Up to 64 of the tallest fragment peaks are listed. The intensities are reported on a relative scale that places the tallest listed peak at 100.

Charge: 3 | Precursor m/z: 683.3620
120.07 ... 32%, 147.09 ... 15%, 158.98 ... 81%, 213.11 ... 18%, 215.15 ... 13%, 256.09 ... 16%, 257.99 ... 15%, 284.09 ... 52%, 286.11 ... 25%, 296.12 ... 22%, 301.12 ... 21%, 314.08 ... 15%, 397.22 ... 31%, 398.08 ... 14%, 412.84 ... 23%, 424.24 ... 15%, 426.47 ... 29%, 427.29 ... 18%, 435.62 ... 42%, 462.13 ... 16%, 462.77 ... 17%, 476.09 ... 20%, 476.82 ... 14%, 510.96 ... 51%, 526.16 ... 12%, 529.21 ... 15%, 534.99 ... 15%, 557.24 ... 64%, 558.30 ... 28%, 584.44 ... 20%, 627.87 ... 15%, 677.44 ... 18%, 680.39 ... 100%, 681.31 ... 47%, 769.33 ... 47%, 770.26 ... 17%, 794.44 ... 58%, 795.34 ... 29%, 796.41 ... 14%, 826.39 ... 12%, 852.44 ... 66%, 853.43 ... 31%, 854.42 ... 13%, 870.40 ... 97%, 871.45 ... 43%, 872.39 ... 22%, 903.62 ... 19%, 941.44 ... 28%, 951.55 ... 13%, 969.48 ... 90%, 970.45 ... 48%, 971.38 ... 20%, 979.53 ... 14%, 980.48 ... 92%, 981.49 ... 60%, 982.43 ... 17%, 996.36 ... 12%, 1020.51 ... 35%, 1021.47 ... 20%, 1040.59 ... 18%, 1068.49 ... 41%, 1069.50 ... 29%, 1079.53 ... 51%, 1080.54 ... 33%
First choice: R[+10.0083]YNLPDTVVWNPWIEK[+8.0142] (99%)
PTMs: a heavy SILAC label on R1 and a heavy SILAC label on K16
Calculated mass: 2047.0646 Da
Precursor error: -0.2 ppm
Bonds covered: 10 of 15
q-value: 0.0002
From protein: Glucose-6-phosphate 1-epimerase (YMR099C, Q03161)
Protein's organism: Saccharomyces cerevisiae
Measured neutral mass: 2047.064 Da
Order not fixed by the main ion series: Y2-L4, P5-D6, P12-W13, E15-K16
Peak assignments:
680.39,y5+
870.40,b7+
980.48,y7+
969.48,b8+
158.98,imm. W
852.44,b7-H2O+
557.24,b4+
981.49,y7+ iso1
794.44,y6+
284.09,y2+
1079.53,y8+
970.45,b8+ iso1
681.31,y5+ iso1
769.33,b6+
871.45,b7+ iso1
435.62,b7++
1068.49,b9+
1080.54,y8+ iso1
397.22,y3+
853.43,b7-H2O+ iso1
1069.50,b9+ iso1
795.34,y6+ iso1
941.44,y15++
558.30,b4+ iso1
677.44,prec-H2O+++
770.26,b6+ iso1
627.87,b10++
534.99,b9++
826.39,b13++

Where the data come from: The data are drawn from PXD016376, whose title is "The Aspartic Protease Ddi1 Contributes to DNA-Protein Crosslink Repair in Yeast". Sample: Saccharomyces cerevisiae. The sample: material: chromatin fraction. Digestion: trypsin. Instrument: Orbitrap Fusion (fragmentation by HCD). The fragment scans are low resolution (about ±0.5 m/z).